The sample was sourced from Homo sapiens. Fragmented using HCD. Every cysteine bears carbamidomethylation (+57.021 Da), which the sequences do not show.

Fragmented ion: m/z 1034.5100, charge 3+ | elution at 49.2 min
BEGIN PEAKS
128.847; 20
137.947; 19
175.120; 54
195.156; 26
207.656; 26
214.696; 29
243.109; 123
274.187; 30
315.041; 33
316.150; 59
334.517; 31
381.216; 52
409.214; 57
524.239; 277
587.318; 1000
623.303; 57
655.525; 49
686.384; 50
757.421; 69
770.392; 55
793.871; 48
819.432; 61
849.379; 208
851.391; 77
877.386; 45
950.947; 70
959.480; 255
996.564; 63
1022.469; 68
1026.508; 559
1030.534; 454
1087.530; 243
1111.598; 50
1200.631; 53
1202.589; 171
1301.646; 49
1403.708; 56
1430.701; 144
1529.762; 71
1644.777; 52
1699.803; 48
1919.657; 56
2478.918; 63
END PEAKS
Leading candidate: IDETRRLLDTEDELSDIQSDAVPSEVR
Confidence in the match: 90%
Other contenders: none in contention
Molecular formula: C128H213N37O52
Calculated mass: 3100.5160 Da
Share of listed intensity explained: 38%
Cleavages seen: 10 of 26
Source protein: Dual specificity calcium/calmodulin-dependent 3',5'-cyclic nucleotide phosphodiesterase 1C (PDE1C, Q14123)
Residues: 77-103
Measured neutral mass: 3100.508 Da
Peak identities:
ion	m/z
y5	587.318
y9	959.480
y10	1087.530
y7	757.421
int LSD	316.150
y1	175.120
y11	1200.631
y15	1644.777
y6	686.384
b13^2	793.871
y2	274.187